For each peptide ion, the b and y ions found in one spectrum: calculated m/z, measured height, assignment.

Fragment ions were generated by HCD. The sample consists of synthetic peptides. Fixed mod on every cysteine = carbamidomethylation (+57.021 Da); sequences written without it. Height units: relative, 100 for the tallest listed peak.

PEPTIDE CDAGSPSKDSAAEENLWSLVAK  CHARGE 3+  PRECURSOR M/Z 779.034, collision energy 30
	147.113 22.0 y1
	218.150 43.0 y2
	276.065 66.0 b2
	317.218 21.0 y3
	347.102 50.0 b3
	404.123 6.0 b4
	430.302 15.0 y4
	459.685 6.0 b9^2
	491.155 26.0 b5
	503.201 4.0 b10^2
	517.334 55.0 y5
	574.238 5.0 b12^2
	638.759 12.0 b13^2
	675.240 5.0 b7
	703.280 10.0 b14^2
	703.414 100.0 y6
	760.302 16.0 b15^2
	803.335 5.0 b8
	816.498 27.0 y7
	816.844 18.0 b16^2
	918.362 3.0 b9
	922.973 47.0 y17^2
	930.541 42.0 y8
	966.489 11.0 y18^2
	995.000 19.0 y19^2
	1005.394 5.0 b10
	1030.518 30.0 y20^2
	1059.583 28.0 y9
	1076.431 23.0 b11
	1088.032 4.0 y21^2
	1147.468 14.0 b12
	1188.626 26.0 y10
	1259.663 15.0 y11

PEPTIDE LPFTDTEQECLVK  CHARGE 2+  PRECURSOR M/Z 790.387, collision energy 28
	147.113 12.0 y1
	211.144 22.0 b2
	246.181 8.0 y2
	358.213 9.0 b3
	359.265 4.0 y3
	459.260 5.0 b4
	519.296 9.0 y4
	574.287 7.0 b5
	648.339 6.0 y5
	675.335 2.0 b6
	685.319 6.0 y11^2
	733.845 100.0 y12^2
	776.397 9.0 y6
	804.377 3.0 b7
	905.440 8.0 y7
	932.436 2.0 b8
	1006.487 16.0 y8
	1061.479 4.0 b9
	1121.514 19.0 y9
	1221.509 5.0 b10
	1222.562 37.0 y10
	1334.593 4.0 b11
	1369.630 27.0 y11
	1433.662 2.0 b12
	1466.683 4.0 y12

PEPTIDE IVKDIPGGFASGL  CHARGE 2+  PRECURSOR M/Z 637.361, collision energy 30
	132.102 38.0 y1
	189.123 43.0 y2
	213.160 14.0 b2
	276.155 31.0 y3
	341.255 4.0 b3
	347.193 9.0 y4
	390.734 4.0 b8^2
	456.282 47.0 b4
	464.269 15.0 b9^2
	494.261 4.0 y5
	499.787 4.0 b10^2
	543.303 4.0 b11^2
	569.366 46.0 b5
	571.814 3.0 b12^2
	580.819 3.0 y12^2
	608.304 3.0 y7
	666.419 3.0 b6
	705.357 100.0 y8
	723.440 2.0 b7
	780.461 19.0 b8
	818.441 2.0 y9
	927.530 19.0 b9
	998.567 14.0 b10
	1061.563 15.0 y11
	1085.599 6.0 b11
	1142.620 8.0 b12
	1160.631 5.0 y12

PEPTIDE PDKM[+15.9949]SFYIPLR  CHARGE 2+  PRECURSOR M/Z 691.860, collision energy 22
	175.119 10.0 y1
	213.087 7.0 b2
	288.203 2.0 y2
	341.182 35.0 b3
	385.256 100.0 y3
	488.217 22.0 b4
	498.340 22.0 y4
	575.249 11.0 b5
	585.821 96.0 y9^2
	643.334 30.0 y10^2
	661.403 33.0 y5
	722.318 19.0 b6
	808.472 17.0 y6
	885.381 13.0 b7
	895.504 43.0 y7
	998.465 51.0 b8
	1042.539 41.0 y8
	1170.634 3.0 y9
	1208.602 6.0 b10

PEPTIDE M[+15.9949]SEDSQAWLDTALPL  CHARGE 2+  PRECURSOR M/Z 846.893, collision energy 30
	132.102 3.0 y1
	229.155 100.0 y2
	235.075 1.0 b2
	342.239 4.0 y3
	479.144 2.0 b4
	566.176 1.0 b5
	694.235 2.0 b6
	765.272 8.0 b7
	951.351 6.0 b8
	1064.435 3.0 b9
	1280.510 1.0 b11
	1351.547 2.0 b12

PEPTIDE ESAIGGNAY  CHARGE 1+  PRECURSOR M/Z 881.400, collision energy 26
	217.082 3.0 b2
	253.118 10.0 y2
	288.119 61.0 b3
	367.161 10.0 y3
	401.203 32.0 b4
	424.183 8.0 y4
	458.225 14.0 b5
	481.204 43.0 y5
	515.246 14.0 b6
	594.288 65.0 y6
	629.289 36.0 b7
	700.326 100.0 b8
	752.357 3.0 y8

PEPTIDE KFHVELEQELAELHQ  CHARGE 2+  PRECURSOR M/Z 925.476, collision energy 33
	147.076 26.0 y1
	276.171 8.0 b2
	284.135 100.0 y2
	397.219 19.0 y3
	413.230 20.0 b3
	442.237 3.0 b7^2
	506.267 6.0 b8^2
	512.298 12.0 b4
	526.262 8.0 y4
	570.788 14.0 b9^2
	597.299 10.0 y5
	627.330 5.0 b10^2
	641.341 8.0 b5
	662.848 4.0 b11^2
	710.383 5.0 y6
	754.425 7.0 b6
	787.894 2.0 y13^2
	839.426 4.0 y7
	883.467 7.0 b7

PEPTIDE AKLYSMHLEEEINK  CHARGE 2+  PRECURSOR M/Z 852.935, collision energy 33
	147.113 37.0 y1
	200.139 71.0 b2
	261.156 100.0 y2
	313.223 40.0 b3
	374.240 24.0 y3
	416.213 4.0 b7^2
	476.287 16.0 b4
	503.282 17.0 y4
	506.259 6.0 y8^2
	537.276 8.0 b9^2
	563.319 5.0 b5
	601.797 10.0 b10^2
	615.295 11.0 y10^2
	666.319 28.0 b11^2
	694.359 6.0 b6
	696.827 26.0 y11^2
	722.861 9.0 b12^2
	753.369 30.0 y12^2
	761.368 30.0 y6
	817.416 9.0 y13^2
	831.418 26.0 b7
	874.452 37.0 y7
	944.502 24.0 b8
	1011.511 46.0 y8
	1073.545 16.0 b9
	1142.551 26.0 y9
	1202.587 18.0 b10
	1229.583 53.0 y10
	1331.630 57.0 b11
	1392.646 44.0 y11
	1444.714 22.0 b12
	1505.730 24.0 y12
	1558.757 10.0 b13

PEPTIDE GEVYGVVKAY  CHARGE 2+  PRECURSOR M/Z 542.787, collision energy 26
	182.081 19.0 y1
	187.071 56.0 b2
	253.118 12.0 y2
	286.140 61.0 b3
	381.213 25.0 y3
	400.221 12.0 y7^2
	449.203 7.0 b4
	449.755 14.0 y8^2
	480.282 27.0 y4
	506.225 3.0 b5
	579.350 10.0 y5
	605.293 11.0 b6
	636.372 95.0 y6
	704.361 9.0 b7
	799.435 100.0 y7
	832.456 2.0 b8
	898.503 20.0 y8
	903.493 16.0 b9

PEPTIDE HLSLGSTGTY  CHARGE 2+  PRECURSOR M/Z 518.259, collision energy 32
	182.081 100.0 y1
	251.150 3.0 b2
	283.129 23.0 y2
	338.182 64.0 b3
	340.150 2.0 y3
	451.266 20.0 b4
	508.288 22.0 b5
	595.320 11.0 b6
	696.367 4.0 b7
	753.389 17.0 b8
	854.437 13.0 b9